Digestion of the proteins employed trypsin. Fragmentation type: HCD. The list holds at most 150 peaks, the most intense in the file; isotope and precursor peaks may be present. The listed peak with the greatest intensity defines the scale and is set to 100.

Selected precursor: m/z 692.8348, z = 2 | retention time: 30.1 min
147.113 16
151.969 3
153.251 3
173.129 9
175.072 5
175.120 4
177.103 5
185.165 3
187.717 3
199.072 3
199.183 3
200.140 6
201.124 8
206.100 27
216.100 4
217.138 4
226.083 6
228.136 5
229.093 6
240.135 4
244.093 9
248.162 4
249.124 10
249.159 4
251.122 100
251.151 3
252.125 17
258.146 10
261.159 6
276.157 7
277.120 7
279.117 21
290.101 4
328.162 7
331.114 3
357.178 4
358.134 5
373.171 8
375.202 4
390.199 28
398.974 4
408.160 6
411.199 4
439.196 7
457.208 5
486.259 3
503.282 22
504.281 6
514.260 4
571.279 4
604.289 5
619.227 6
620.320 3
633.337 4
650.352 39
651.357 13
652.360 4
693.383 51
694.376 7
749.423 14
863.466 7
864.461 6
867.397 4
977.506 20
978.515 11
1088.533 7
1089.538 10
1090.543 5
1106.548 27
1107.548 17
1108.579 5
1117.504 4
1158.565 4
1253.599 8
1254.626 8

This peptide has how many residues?
Number of residues: 11.

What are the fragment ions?
251.122: a(2); 650.352: y(5); 390.199: y(3); 1106.548: y(9); 503.282: y(4); 279.117: b(2); 977.506: y(8); 1107.548: y(9) 13C; 252.125: a(2) 13C; 147.113: y(1); 749.423: y(6); 651.357: y(5) 13C; 978.515: y(8) 13C; 258.146: y(2)-H2O; 249.124: FE-CO internal; 1089.538: y(9)-H2O 13C; 244.093: EN internal; 373.171: y(3)-NH3; 276.157: y(2); 328.162: NNV internal; 1088.533: y(9)-H2O; 863.466: y(7); 277.120: FE internal; 408.160: b(3); 226.083: EN-H2O internal; 504.281: y(4) 13C; 229.093: NN internal; 200.140: LN-CO internal; 261.159: FL internal; 1090.543: y(9)-H2O 13C2; 228.136: LN internal; 358.134: ENN internal; 457.208: ENNV internal; 375.202: FLN internal; 216.100: EN-CO internal; 357.178: LNE internal; 652.360: y(5) 13C2; 486.259: y(4)-NH3

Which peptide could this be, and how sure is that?
MFENNVFLNEK
P(correct): 99%
Other possibilities: none found

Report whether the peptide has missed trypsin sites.
There are none.

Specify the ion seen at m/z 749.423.
The peak at m/z 749.423 is assigned to y(6), which represents the last 6 residues (VFLNEK), charge 1+.

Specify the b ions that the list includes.
b2 and b3.

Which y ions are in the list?
y1, y2, y3, y4, y5, y6, y7, y8 and y9.